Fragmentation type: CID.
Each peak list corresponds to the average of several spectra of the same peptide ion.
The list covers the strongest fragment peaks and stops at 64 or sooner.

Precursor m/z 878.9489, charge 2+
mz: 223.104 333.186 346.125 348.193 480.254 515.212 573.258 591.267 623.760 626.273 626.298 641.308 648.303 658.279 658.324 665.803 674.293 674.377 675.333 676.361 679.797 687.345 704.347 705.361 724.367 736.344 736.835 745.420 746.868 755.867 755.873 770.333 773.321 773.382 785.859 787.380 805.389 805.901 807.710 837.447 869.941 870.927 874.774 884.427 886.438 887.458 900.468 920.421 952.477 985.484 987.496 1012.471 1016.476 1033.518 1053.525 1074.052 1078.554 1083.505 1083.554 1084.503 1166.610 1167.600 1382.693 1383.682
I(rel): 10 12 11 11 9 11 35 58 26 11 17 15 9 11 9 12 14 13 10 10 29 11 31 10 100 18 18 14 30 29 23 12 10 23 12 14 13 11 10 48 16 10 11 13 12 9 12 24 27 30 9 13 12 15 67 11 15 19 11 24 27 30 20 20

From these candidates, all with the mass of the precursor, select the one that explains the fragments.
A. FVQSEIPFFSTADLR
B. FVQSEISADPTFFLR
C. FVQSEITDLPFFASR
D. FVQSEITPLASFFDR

Chosen: C (FVQSEITDLPFFASR). Compare the matched b and y ions: 7 for A, 7 for B, 14 for C and 8 for D.

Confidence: 99%
Annotated peaks: 333.186 -> y3 | 480.254 -> y4 | 724.367 -> y6 | 837.447 -> y7 | 952.477 -> y8 | 1053.525 -> y9 | 1166.610 -> y10 | 648.303 -> y11 2+ | 1382.693 -> y12 | 755.873 -> y13 2+ | 591.267 -> b5 | 704.347 -> b6 | 805.389 -> b7 | 920.421 -> b8 | 1033.518 -> b9 | 746.868 -> y13-H2O 2+ | 573.258 -> b5-H2O | 687.345 -> b6-NH3 | 787.380 -> b7-H2O | 1016.476 -> b9-NH3 | 676.361 -> a6 | 869.941 -> p-H2O 2+ | 705.361 -> b6 13C | 1167.600 -> y10 13C | 1383.682 -> y12 13C